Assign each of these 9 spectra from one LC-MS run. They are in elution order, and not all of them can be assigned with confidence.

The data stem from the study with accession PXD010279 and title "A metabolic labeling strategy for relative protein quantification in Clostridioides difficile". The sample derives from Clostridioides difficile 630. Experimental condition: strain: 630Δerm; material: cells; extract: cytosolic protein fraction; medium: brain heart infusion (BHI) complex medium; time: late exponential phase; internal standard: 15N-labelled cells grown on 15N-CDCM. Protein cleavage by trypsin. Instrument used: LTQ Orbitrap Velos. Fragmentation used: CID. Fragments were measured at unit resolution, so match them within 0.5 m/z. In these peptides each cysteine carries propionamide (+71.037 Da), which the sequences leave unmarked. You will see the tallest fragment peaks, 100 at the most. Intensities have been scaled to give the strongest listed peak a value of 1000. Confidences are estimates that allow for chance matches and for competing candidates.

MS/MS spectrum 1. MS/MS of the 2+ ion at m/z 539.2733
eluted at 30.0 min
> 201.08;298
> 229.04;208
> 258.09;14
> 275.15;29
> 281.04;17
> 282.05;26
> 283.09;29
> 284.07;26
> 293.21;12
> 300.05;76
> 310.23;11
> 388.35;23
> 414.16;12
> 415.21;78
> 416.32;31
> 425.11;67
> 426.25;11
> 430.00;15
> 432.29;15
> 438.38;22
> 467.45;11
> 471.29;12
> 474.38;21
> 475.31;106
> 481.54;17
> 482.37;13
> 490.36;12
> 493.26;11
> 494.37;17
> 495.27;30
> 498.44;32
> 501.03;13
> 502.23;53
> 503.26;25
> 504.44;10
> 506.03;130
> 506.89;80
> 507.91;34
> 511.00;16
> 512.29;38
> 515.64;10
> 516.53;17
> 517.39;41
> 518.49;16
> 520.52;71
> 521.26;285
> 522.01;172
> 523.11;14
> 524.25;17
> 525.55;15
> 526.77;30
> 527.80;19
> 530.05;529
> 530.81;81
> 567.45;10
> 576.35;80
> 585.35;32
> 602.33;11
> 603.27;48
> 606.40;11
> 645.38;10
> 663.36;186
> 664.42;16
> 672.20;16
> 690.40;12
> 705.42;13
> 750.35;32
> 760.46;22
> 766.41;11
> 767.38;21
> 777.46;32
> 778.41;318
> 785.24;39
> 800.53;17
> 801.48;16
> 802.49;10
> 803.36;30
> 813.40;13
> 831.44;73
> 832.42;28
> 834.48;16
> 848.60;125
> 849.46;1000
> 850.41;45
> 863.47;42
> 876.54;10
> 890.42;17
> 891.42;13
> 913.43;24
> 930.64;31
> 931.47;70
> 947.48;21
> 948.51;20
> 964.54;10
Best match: DIAN[Deamidated]STSIQK, probability 99%
Molecular formula: C44H76N12O19; Bond coverage: 8 of 9
Peak annotations: y2 at 275.15 | y3 at 388.35 | y4 at 475.31 | y5 at 576.35 | y6 at 663.36 | y7 at 778.41 | y8 at 849.46 | b2 at 229.04 | b3 at 300.05 | b4 at 415.21 | b5 at 502.23 | b6 at 603.27 | b8 at 803.36 | b9 at 931.47 | y7-H2O at 760.46 | y8-H2O at 831.44 | b6-H2O at 585.35 | b9-H2O at 913.43 | a2 at 201.08 | precursor-H2O++ at 530.05 | y6 M+1 at 664.42 | y8 M+1 at 850.41

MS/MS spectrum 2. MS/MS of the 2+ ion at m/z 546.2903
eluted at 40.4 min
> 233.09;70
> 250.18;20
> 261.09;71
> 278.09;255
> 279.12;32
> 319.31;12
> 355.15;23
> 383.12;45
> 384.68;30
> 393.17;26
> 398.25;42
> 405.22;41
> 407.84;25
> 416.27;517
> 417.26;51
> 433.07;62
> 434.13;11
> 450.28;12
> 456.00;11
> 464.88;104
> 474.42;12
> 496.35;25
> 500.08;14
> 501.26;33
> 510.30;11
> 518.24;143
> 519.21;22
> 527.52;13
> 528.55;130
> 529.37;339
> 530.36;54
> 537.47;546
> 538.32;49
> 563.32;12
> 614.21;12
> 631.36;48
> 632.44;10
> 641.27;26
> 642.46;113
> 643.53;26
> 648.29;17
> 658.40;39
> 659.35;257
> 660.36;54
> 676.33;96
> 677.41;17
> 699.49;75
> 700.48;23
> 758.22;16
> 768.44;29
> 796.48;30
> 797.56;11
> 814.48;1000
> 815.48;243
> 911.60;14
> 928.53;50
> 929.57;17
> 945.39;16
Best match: YNN[Deamidated]GIIPTAK, probability 99%
Molecular formula: C49H78N12O16; Bond coverage: 6 of 9
Peak annotations: y4 at 416.27 | y5 at 529.37 | y6 at 642.46 | y7 at 699.49 | y8 at 814.48 | y8++ at 407.84 | y9++ at 464.88 | b2 at 278.09 | b3 at 393.17 | b6 at 676.33 | y4-H2O at 398.25 | y8-H2O at 796.48 | b2-NH3 at 261.09 | b4-NH3 at 433.07 | b6-H2O at 658.40 | b6-NH3 at 659.35 | precursor-H2O++ at 537.47 | y4 M+1 at 417.26 | b4-NH3 M+1 at 434.13 | y5 M+1 at 530.36 | y6 M+1 at 643.53 | b6-NH3 M+1 at 660.36 | b6 M+1 at 677.41 | y7 M+1 at 700.48 | y8-H2O M+1 at 797.56 | y8 M+1 at 815.48

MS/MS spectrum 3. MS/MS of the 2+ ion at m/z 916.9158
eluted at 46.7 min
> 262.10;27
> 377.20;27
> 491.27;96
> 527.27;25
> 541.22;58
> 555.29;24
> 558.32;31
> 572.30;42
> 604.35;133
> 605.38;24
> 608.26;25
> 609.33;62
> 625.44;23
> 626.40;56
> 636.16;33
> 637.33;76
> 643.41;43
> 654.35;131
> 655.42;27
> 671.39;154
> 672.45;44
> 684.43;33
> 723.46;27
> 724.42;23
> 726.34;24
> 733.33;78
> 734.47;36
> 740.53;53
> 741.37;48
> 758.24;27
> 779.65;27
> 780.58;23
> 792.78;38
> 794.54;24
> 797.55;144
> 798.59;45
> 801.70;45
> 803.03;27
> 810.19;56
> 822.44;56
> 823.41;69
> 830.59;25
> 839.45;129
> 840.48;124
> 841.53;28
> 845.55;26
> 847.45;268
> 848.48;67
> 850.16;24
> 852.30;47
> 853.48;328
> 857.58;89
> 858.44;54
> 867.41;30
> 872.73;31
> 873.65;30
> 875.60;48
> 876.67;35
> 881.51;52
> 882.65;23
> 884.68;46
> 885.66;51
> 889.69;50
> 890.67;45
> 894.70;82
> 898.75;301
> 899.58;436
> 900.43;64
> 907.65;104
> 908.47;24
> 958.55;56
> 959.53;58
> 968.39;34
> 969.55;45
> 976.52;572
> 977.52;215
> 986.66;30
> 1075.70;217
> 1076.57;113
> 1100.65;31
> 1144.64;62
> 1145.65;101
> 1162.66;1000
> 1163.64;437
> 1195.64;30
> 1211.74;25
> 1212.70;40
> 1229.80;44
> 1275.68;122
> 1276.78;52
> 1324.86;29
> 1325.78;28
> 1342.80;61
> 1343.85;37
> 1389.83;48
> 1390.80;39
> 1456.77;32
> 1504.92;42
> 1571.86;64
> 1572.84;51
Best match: VNN[Deamidated]DNISVENELNDSR, probability 50%; or VN[Deamidated]NDNISVENELNDSR, probability 40%
Peak annotations for the leading candidate: y3 at 377.20 | y4 at 491.27 | y5 at 604.35 | y6 at 733.33 | y7 at 847.45 | y8 at 976.52 | y9 at 1075.70 | y10 at 1162.66 | y11 at 1275.68 | y12 at 1389.83 | y15++ at 867.41 | b5 at 558.32 | b6 at 671.39 | b8 at 857.58 | b9 at 986.66 | b10 at 1100.65 | b12 at 1342.80 | b13 at 1456.77 | b14 at 1571.86 | y8-NH3 at 959.53 | y10-H2O at 1144.64 | y10-NH3 at 1145.65 | b5-NH3 at 541.22 | b6-NH3 at 654.35 | b8-H2O at 839.45 | b9-NH3 at 969.55 | a6 at 643.41 | precursor-H2O++ at 907.65 | y5 M+1 at 605.38 | b6-NH3 M+1 at 655.42 | b6 M+1 at 672.45 | y6 M+1 at 734.47 | y7 M+1 at 848.48 | b8 M+1 at 858.44 | y8 M+1 at 977.52 | y9 M+1 at 1076.57 | y10 M+1 at 1163.64 | y11 M+1 at 1276.78 | b12 M+1 at 1343.85 | y12 M+1 at 1390.80 | b14 M+1 at 1572.84

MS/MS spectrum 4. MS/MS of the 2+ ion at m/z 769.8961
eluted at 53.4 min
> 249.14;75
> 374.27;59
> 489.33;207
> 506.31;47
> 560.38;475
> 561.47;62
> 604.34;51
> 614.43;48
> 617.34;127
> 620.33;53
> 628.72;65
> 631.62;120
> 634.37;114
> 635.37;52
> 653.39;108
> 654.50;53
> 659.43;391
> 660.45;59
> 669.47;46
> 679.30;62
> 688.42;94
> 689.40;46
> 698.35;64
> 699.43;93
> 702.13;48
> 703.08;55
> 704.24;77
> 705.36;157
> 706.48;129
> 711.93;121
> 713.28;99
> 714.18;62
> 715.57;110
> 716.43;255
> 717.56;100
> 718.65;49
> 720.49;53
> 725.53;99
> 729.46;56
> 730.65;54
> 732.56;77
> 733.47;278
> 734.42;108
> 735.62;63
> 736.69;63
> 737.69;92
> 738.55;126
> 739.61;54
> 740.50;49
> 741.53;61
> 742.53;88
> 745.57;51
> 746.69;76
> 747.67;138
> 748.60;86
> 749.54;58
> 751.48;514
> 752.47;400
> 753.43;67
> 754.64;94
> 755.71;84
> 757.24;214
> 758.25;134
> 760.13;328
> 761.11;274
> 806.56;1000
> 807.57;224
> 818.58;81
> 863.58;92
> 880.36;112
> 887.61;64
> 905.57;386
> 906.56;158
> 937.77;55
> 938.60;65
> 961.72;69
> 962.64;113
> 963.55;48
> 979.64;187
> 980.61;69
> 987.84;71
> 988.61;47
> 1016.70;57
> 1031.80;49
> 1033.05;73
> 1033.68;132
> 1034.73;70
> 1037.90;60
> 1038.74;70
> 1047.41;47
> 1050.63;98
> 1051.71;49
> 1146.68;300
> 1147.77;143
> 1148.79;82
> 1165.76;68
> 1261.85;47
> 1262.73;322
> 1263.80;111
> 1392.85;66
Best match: LYN[Deamidated]NQVFVADNIK, probability 70%; or LYNN[Deamidated]QVFVADNIK, probability 25%
Peak annotations for the leading candidate: y5 at 560.38 | y6 at 659.43 | y7 at 806.56 | y8 at 905.57 | y9 at 1033.68 | y11 at 1262.73 | b4 at 506.31 | b5 at 634.37 | b6 at 733.47 | b7 at 880.36 | b8 at 979.64 | b9 at 1050.63 | b10 at 1165.76 | b12 at 1392.85 | y8-H2O at 887.61 | y9-NH3 at 1016.70 | b5-NH3 at 617.34 | b6-NH3 at 716.43 | b7-NH3 at 863.58 | b8-H2O at 961.72 | b8-NH3 at 962.64 | y4 or b4-NH3 at 489.33 | y5 M+1 at 561.47 | b5 M+1 at 635.37 | y6 M+1 at 660.45 | b6-NH3 M+1 at 717.56 | b6 M+1 at 734.42 | y7 M+1 at 807.57 | y8 M+1 at 906.56 | b8-NH3 M+1 at 963.55 | b8 M+1 at 980.61 | y9 M+1 at 1034.73 | b9 M+1 at 1051.71 | y11 M+1 at 1263.80

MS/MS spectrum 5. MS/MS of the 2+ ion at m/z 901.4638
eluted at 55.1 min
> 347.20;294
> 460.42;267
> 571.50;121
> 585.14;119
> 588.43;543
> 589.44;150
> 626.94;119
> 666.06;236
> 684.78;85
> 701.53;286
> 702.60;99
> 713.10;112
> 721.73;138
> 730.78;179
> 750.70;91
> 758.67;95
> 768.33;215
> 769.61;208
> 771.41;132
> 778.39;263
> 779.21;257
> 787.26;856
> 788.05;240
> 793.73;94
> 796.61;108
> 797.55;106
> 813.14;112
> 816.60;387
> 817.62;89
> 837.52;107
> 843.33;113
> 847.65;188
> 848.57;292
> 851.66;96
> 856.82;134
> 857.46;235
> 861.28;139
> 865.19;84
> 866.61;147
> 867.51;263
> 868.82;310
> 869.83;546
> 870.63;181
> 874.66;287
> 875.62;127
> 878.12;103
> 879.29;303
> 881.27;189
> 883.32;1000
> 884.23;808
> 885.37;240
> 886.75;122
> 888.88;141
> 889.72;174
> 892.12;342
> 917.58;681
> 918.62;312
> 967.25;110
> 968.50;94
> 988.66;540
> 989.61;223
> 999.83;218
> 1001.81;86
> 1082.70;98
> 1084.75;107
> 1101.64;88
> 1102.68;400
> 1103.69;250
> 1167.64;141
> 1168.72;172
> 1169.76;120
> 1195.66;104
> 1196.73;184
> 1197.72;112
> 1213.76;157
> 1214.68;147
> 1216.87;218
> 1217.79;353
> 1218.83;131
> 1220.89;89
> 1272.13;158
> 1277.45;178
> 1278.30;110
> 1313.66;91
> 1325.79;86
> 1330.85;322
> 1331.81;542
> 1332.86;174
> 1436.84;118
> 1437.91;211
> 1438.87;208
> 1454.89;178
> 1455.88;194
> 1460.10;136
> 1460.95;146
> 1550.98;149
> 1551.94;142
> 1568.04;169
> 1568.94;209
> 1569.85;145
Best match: EVLENN[Deamidated]NATDIQIISK, probability 60%; or EVLENNN[Deamidated]ATDIQIISK, probability 25%; or EVLEN[Deamidated]NNATDIQIISK, probability 10%
Peak annotations for the leading candidate: y3 at 347.20 | y4 at 460.42 | y5 at 588.43 | y6 at 701.53 | y7 at 816.60 | y8 at 917.58 | y9 at 988.66 | y10 at 1102.68 | y11 at 1217.79 | y12 at 1331.81 | b10 at 1101.64 | b13 at 1455.88 | b14 at 1568.94 | b8-H2O at 867.51 | precursor-H2O++ at 892.12 | y5 M+1 at 589.44 | y6 M+1 at 702.60 | y7 M+1 at 817.62 | y8 M+1 at 918.62 | y9 M+1 at 989.61 | y10 M+1 at 1103.69 | y11 M+1 at 1218.83 | y12 M+1 at 1332.86 | b14 M+1 at 1569.85

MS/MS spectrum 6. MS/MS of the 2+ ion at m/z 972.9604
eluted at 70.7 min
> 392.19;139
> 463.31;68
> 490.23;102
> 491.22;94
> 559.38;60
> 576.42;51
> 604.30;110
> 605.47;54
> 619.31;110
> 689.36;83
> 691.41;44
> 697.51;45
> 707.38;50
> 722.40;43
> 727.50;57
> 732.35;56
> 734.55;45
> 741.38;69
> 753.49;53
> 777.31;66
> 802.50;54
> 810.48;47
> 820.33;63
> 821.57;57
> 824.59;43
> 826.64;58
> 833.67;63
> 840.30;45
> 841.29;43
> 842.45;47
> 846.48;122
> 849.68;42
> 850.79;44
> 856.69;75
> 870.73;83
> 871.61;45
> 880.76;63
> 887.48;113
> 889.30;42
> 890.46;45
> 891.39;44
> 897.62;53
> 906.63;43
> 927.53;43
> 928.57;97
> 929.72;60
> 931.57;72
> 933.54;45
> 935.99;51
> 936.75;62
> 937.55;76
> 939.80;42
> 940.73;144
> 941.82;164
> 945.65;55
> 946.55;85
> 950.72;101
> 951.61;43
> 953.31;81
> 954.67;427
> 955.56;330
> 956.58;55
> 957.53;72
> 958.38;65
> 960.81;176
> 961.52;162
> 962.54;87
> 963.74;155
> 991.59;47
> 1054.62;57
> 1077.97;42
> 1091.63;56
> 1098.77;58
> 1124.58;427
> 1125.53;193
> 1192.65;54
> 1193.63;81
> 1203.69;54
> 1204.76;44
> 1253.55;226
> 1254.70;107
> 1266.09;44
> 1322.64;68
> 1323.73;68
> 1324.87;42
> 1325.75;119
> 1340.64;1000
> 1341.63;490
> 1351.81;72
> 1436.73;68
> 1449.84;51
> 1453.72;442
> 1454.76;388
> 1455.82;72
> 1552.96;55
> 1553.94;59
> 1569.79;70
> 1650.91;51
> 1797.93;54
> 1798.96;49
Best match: YDLVISEYDNIEDVEK as its M+1 isotope, probability 99%
Molecular formula: C86H130N18O33; Bond coverage: 12 of 15
Peak annotations: y4 at 490.23 | y5 at 619.31 | y6 at 732.35 | y7 at 846.48 | y8 at 961.52 | y9 at 1124.58 | y10 at 1253.55 | y11 at 1340.64 | y12 at 1453.72 | y12++ at 727.50 | b3 at 392.19 | b5 at 604.30 | b6 at 691.41 | b11 at 1325.75 | b13 at 1569.79 | b15 at 1797.93 | y11-H2O at 1322.64 | b7-H2O at 802.50 | a4 at 463.31 | a5 at 576.42 | precursor-H2O++ at 963.74 | b5 M+1 at 605.47 | y8 M+1 at 962.54 | y9 M+1 at 1125.53 | y10 M+1 at 1254.70 | y11 M+1 at 1341.63 | b15 M+1 at 1798.96

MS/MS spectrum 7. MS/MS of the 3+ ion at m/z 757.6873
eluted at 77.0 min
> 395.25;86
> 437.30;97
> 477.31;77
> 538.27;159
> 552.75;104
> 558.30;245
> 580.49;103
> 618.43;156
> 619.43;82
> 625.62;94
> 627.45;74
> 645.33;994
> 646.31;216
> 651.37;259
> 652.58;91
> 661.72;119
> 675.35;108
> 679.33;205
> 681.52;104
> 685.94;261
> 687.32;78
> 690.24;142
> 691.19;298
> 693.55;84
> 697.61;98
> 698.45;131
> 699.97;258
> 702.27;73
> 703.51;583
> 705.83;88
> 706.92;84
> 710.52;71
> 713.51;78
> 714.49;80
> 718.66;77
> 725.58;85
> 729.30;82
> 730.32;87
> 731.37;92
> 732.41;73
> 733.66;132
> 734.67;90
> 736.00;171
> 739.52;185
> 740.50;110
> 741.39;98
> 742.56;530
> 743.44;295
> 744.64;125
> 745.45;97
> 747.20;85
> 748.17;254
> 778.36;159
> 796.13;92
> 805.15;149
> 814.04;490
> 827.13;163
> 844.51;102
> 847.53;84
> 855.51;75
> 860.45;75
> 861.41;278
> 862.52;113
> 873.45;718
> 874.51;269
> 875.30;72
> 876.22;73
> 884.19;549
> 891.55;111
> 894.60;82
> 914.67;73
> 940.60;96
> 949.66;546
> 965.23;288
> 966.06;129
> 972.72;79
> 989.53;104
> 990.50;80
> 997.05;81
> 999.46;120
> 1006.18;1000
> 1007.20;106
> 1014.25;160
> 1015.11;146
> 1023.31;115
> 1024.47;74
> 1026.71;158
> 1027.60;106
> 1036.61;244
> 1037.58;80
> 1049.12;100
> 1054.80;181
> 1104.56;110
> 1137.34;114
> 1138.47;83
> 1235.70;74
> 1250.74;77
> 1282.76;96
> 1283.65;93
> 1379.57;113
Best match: YPLMNEIKDMYLN[Deamidated]SYYGR, probability 98%
Molecular formula: C103H151N23O31S2; Bond coverage: 14 of 17
Peak annotations: y3 at 395.25 | y4 at 558.30 | y5 at 645.33 | y7 at 873.45 | y8 at 1036.61 | y11++ at 705.83 | y13++ at 827.13 | y14++ at 884.19 | y15++ at 949.66 | y16++ at 1006.18 | y17++ at 1054.80 | y17+++ at 703.51 | b7 at 861.41 | b8 at 989.53 | b9 at 1104.56 | b9++ at 552.75 | b10 at 1235.70 | b10++ at 618.43 | b11++ at 699.97 | b13++ at 814.04 | b17++ at 1049.12 | y7-H2O at 855.51 | b6-H2O at 730.32 | b6-NH3 at 731.37 | a4 at 477.31 | y5 M+1 at 646.31 | b7 M+1 at 862.52 | y7 M+1 at 874.51 | b8 M+1 at 990.50 | y8 M+1 at 1037.58

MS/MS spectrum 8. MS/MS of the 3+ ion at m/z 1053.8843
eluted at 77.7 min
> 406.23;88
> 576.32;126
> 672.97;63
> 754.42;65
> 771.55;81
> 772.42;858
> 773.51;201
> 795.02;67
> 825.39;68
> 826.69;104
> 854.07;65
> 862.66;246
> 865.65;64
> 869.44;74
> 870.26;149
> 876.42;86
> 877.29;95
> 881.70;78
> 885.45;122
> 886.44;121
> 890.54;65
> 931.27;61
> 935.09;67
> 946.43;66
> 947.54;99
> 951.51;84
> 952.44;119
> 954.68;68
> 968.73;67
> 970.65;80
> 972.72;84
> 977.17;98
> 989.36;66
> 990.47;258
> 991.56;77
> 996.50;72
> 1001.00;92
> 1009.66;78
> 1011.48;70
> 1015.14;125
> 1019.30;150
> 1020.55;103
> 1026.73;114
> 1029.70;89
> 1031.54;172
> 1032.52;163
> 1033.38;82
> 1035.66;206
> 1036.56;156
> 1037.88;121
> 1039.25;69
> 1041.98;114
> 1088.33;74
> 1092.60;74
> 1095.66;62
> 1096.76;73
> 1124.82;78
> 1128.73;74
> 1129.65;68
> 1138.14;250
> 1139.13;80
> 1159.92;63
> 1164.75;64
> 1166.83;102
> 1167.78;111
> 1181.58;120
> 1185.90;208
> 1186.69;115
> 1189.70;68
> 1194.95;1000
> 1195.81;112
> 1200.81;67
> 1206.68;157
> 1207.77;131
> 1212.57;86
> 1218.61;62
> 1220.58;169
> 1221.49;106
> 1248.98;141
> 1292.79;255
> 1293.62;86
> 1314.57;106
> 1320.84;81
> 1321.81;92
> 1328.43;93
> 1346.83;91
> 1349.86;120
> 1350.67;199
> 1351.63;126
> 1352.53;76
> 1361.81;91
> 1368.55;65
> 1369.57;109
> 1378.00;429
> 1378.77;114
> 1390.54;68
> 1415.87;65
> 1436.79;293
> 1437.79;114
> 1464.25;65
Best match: VDIGDKVVQIVTGATNISEGDYIPVAVN[Deamidated]GSK, probability 85%; or none of these, probability 15%
Molecular formula: C138H227N35O49; Bond coverage: 8 of 30
Peak annotations: y4 at 406.23 | y6 at 576.32 | y8 at 772.42 | y9 at 885.45 | y12 at 1220.58 | y14 at 1436.79 | y23++ at 1167.78 | b17++ at 862.66 | b19++ at 970.65 | b22++ at 1138.14 | b23++ at 1194.95 | b25++ at 1292.79 | b26++ at 1328.43 | b27++ at 1378.00 | y8-H2O at 754.42 | y10-NH3 at 1031.54 | y8 M+1 at 773.51 | y12 M+1 at 1221.49 | y14 M+1 at 1437.79

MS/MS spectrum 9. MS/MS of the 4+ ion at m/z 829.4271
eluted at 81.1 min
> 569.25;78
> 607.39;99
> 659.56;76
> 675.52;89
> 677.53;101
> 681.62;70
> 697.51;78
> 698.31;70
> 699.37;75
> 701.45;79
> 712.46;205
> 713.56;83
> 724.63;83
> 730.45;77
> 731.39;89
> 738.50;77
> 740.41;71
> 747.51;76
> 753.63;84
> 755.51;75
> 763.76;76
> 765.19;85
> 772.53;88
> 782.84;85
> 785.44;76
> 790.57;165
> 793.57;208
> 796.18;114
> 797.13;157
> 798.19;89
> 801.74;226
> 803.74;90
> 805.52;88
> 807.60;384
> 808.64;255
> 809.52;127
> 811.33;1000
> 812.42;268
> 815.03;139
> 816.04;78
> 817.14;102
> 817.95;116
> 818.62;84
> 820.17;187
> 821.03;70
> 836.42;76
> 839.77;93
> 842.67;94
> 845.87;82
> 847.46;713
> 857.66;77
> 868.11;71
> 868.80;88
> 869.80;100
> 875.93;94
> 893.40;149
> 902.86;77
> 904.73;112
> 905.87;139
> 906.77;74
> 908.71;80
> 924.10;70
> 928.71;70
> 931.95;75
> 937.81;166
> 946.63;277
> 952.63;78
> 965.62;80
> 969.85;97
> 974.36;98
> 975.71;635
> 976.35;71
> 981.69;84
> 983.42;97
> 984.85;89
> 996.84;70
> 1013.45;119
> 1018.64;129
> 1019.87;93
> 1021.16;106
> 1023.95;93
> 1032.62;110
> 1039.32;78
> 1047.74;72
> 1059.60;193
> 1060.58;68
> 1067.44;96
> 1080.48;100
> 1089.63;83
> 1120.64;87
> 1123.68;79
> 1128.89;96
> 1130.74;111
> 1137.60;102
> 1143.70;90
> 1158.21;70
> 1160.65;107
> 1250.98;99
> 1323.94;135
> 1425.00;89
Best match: QIAINAGLEGAVIVQNVVNSEAETGFDALNEK as its M+1 isotope, probability 75%; or none of these, probability 25%
Peak annotations: y7 at 836.42 | y8 at 893.40 | y10 at 1123.68 | y19++ at 1032.62 | y25++ at 1323.94 | b12 at 1137.60 | b19++ at 952.63 | b23++ at 1160.65 | b12-NH3 at 1120.64